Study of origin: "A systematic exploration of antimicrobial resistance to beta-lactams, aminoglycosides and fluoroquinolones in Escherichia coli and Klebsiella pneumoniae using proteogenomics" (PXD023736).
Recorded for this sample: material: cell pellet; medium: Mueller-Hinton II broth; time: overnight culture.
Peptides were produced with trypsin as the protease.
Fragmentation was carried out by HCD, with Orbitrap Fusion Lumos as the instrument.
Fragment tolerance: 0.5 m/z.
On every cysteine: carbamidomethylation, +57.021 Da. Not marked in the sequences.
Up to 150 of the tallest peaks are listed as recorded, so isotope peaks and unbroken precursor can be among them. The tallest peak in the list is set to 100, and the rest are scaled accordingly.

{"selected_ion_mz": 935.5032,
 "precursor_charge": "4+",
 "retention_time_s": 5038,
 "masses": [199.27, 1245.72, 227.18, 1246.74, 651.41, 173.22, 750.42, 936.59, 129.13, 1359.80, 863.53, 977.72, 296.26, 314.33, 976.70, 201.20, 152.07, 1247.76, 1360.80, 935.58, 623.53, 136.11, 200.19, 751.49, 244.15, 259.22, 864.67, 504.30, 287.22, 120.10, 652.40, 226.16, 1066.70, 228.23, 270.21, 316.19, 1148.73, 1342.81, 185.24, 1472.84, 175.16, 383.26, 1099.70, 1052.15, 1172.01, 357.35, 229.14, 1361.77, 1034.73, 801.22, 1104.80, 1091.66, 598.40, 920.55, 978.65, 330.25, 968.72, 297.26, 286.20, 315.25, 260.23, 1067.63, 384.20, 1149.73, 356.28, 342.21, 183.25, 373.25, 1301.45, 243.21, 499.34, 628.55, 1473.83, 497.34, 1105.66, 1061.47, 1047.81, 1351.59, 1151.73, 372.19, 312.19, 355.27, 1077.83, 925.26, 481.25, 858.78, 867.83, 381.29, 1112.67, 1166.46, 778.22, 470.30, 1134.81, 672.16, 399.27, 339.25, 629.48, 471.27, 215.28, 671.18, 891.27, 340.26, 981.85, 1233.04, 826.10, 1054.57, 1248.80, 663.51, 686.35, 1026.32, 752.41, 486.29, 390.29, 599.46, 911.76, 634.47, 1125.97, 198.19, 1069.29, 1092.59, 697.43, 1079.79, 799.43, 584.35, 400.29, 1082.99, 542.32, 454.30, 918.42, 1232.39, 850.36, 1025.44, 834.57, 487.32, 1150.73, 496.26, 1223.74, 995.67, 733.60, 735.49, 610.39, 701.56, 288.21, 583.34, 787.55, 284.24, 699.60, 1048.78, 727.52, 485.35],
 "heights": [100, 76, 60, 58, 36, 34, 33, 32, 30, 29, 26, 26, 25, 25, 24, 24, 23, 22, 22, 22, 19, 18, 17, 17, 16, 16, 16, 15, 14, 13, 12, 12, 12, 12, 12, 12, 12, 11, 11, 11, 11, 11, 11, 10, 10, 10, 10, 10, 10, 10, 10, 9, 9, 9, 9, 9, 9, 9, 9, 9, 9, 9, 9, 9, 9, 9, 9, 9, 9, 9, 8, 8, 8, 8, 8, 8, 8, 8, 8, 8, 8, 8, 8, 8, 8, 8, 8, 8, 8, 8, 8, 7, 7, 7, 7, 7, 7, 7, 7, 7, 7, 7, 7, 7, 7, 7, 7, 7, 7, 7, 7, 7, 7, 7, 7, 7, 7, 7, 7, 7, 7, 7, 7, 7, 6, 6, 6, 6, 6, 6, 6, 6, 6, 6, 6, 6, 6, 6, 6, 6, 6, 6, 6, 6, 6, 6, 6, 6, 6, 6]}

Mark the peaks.
199.27  a2+
1245.72  y11+
227.18  b2+
1246.74  y11+ 13C
651.41  y5+
750.42  y6+
1359.80  y12+
863.53  y7+
296.26  b3-H2O+
314.33  b3+
976.70  y8+
1360.80  y12+ 13C
623.53  y11++
751.49  y6+ 13C
259.22  y2-NH3+
864.67  y7+ 13C
504.30  y4+
120.10  F immonium
652.40  y5+ 13C
1148.73  y10+
1472.84  y13+
175.16  y1+
1172.01  y33+++
801.22  y14++
1091.66  y9+
286.20  a3+
1149.73  y10+ 13C
373.25  y3-NH3+
1473.83  y13+ 13C
1351.59  y24++
486.29  y4-H2O+
390.29  y3+
1092.59  y9+ 13C
1079.79  y19++
542.32  b5+
1232.39  y22++

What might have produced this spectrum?
1) LLSLDGPTGALTHGTFTDLLDKLNPGDLLVFNNTR [0.99]

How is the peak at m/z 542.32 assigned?
m/z 542.32 is b5+: the first 5 residues (LLSLD), charge 1+.

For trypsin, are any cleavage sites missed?
1 missed: after K22.

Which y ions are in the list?
y1, y3, y4, y5, y6, y7, y8, y9, y10, y11, y12, y13, y14, y19, y22, y24 and y33.

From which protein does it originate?
S-adenosylmethionine:tRNA ribosyltransferase-isomerase (queA, P0A7G0), residues 28 to 62.